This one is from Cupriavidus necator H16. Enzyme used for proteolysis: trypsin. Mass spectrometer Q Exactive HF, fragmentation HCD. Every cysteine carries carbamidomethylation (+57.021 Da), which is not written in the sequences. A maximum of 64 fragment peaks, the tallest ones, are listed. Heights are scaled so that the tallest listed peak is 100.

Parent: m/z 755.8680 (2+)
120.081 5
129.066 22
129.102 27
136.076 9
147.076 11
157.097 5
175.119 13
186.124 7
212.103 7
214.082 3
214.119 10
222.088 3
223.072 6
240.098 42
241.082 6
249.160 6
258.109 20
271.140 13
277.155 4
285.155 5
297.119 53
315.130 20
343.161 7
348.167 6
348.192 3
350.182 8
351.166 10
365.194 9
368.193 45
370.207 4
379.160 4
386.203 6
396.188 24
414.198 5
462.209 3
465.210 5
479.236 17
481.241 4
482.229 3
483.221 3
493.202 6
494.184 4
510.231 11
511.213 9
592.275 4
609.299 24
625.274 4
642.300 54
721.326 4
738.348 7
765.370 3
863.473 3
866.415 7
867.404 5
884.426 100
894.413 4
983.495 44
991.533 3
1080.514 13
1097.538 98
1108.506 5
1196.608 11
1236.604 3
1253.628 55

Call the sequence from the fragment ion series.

For precursor m/z 755.8680 and charge 2+: neutral mass 1509.721 Da.

We read the y series from the C-terminus, starting from water plus a proton (19.018):
y1 175.119: +156.101 = R
y2 365.194: +190.075 = W(+3.99)
y3 479.236: +114.042 = N
y4 642.300: +163.064 = Y
y6 884.426: +242.126 = a mass that would fit E + L/I, or K + N
y7 983.495: +99.069 = V
y8 1097.538: +114.043 = N
y9 1196.608: +99.070 = V
y10 1253.628: +57.020 = G
Last y ion to MH+: 257.10 = a mass that would fit A + W, or C(+57.02) + P, or E + Q

Reading the b ions from the N-terminus, with a proton (1.007) as the start:
b2 258.109: +257.102 = a mass that would fit A + W, or C(+57.02) + P, or E + Q
b3 315.130: +57.021 = G
b4 414.198: +99.068 = V

From these steps alone: [257.102]GVNV[242.126]YNW[+3.9949]R.

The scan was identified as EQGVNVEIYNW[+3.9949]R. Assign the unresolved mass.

Gap 257.102 -> EQ (257.101)
Gap 242.126 -> EI (242.127)
The peptide's calculated mass is 1509.721 Da.

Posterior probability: 90%
Fragment assignments:
mz,ion
175.119,y1 +R
365.194,y2 +W[+3.9949]
479.236,y3 +N
642.300,y4 +Y
884.426,y6 +EI
983.495,y7 +V
1097.538,y8 +N
1196.608,y9 +V
1253.628,y10 +G
258.109,b2 +EQ
315.130,b3 +G
414.198,b4 +V
348.167,y2-NH3
462.209,y3-NH3
625.274,y4-NH3
866.415,y6-H2O
867.404,y6-NH3
1080.514,y8-NH3
1236.604,y10-NH3
240.098,b2-H2O
241.082,b2-NH3
297.119,b3-H2O
396.188,b4-H2O
510.231,b5-H2O
511.213,b5-NH3
609.299,b6-H2O
738.348,b7-H2O
386.203,a4
129.102,internal GV-CO
157.097,internal GV
186.124,internal VN-CO
214.119,internal VN
249.160,internal IY-CO
271.140,internal GVN
277.155,internal IY
285.155,internal QGV
343.161,internal NVE
370.207,internal GVNV
136.076,Y immonium